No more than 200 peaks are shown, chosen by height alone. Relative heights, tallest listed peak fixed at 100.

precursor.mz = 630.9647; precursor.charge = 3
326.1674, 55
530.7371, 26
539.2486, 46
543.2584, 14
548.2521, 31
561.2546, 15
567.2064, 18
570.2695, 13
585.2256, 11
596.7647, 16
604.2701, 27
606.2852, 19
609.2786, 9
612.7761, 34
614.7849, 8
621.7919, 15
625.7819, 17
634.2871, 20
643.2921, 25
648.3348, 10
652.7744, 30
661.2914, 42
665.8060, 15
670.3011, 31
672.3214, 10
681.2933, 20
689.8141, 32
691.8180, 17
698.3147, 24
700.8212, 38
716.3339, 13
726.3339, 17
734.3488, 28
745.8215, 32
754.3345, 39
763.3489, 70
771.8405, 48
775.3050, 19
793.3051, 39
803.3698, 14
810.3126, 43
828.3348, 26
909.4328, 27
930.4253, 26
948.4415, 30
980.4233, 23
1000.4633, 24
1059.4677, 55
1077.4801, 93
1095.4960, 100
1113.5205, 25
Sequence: EITFNFPTIDKLDGQE and an aluminium ion in place of three protons (+23.958 Da), position not fixed by the fragments, probability 0.40
Measured neutral mass: 1889.872 Da
Fragment assignments: y5 561.2546, y10(2+) 570.2695, y6-NH3 672.3214, y12-H2O(2+) 691.8180, y12(2+) 700.8212, b6-H2O 734.3488, y7 828.3348

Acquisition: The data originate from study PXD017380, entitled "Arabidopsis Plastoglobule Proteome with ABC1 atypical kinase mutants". Species: Arabidopsis thaliana. Experimental condition: strain: Col-0; time: 2.5 weeks growth; medium: soil, 16 hour photoperiod. The peptides result from digestion with trypsin. The mass spectrometer used for acquisition was Q Exactive.